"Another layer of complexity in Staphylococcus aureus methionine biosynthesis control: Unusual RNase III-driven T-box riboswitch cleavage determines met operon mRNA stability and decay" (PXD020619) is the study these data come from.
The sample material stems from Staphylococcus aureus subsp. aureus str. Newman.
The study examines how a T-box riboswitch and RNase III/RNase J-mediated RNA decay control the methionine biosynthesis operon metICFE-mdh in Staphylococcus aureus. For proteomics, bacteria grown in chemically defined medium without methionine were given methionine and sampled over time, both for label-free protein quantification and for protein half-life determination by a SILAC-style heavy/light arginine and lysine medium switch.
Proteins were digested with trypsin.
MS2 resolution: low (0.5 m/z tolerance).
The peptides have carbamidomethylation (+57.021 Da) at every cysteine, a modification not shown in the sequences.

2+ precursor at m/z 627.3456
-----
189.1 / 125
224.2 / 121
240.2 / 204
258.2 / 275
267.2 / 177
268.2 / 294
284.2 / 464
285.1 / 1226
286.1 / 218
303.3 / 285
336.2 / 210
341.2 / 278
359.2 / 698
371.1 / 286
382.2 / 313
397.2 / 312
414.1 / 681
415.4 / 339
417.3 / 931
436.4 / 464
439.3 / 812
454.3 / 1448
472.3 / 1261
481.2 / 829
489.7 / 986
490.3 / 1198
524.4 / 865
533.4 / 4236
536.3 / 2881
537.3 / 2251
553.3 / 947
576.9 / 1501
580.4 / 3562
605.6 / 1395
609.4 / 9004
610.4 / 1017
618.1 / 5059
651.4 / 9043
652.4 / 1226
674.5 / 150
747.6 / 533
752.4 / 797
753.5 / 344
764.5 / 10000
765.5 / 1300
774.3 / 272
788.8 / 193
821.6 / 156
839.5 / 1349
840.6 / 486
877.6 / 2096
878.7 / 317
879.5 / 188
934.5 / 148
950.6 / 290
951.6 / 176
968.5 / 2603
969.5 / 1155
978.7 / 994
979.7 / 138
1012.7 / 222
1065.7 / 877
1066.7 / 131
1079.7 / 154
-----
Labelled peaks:
mz,ion
258.2,b3-H2O+
303.3,y2+
359.2,b4-H2O+
417.3,y3+
439.3,y7++
472.3,b5-H2O+
490.3,b5+
524.4,y9-H2O++
533.4,y9++
576.9,y10++
580.4,y4+
618.1,parent-H2O++
651.4,y5+
652.4,y5+ 13C
674.5,b7+
764.5,y6+
765.5,y6+ 13C
877.6,y7+
878.7,y7+ 13C
934.5,b9-NH3+
978.7,y8+
979.7,y8+ 13C
1065.7,y9+
1066.7,y9+ 13C
1079.7,b10+
Leading candidate: TSSTLIAYNKR
Posterior probability: 99%
Chemical formula: C54H92N16O18; Backbone bonds with an ion: 10 of 10; Protein: Sucrose-6-phosphate hydrolase (scrB, A0A0H3K9M9); Residues: 394-404